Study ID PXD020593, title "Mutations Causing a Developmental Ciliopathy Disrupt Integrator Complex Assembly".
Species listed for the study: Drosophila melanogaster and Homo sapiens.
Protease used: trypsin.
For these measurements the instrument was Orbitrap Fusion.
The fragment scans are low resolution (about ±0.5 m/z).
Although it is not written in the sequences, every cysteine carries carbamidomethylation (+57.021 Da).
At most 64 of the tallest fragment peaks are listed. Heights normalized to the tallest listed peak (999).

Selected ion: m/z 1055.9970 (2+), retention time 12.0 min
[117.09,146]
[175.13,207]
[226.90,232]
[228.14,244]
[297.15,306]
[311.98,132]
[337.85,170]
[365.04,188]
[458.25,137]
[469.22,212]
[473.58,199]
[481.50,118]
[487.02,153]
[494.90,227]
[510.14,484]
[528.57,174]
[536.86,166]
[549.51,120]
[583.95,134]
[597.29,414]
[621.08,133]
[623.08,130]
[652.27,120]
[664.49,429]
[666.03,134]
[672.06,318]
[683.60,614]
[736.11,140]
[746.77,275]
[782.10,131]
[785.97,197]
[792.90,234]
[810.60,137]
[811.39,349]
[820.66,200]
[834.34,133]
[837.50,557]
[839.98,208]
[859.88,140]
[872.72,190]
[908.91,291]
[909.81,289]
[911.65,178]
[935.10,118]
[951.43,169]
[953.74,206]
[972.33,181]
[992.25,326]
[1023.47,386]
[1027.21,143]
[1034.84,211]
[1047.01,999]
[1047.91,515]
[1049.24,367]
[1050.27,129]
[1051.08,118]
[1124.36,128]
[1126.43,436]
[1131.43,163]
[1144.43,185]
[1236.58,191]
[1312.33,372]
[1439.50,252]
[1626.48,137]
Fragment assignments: y1 +R = 175.13, y2 +H = 311.98, y4 +PT = 510.14, y5 +S = 597.29, y11 = 1126.43, y15 = 1439.50, b2 +NI = 228.14, b7 = 672.06, b3-H2O = 297.15, b5-NH3 = 469.22, b6-NH3 = 583.95, b9-H2O = 782.10, a5 = 458.25, prec-H2O²⁺ = 1047.01
Leading candidate: NISGNDAGANAGSASVQSPTHR
Match probability: 90%
Modifications: none | Elemental formula: C83H135N31O34 | Precursor error: +0.3 ppm | Measured neutral mass: 2109.979 Da | Order not fixed by the main ion series: N1-I2, S3-A7, G8-A11, G12-Q17, P19-T20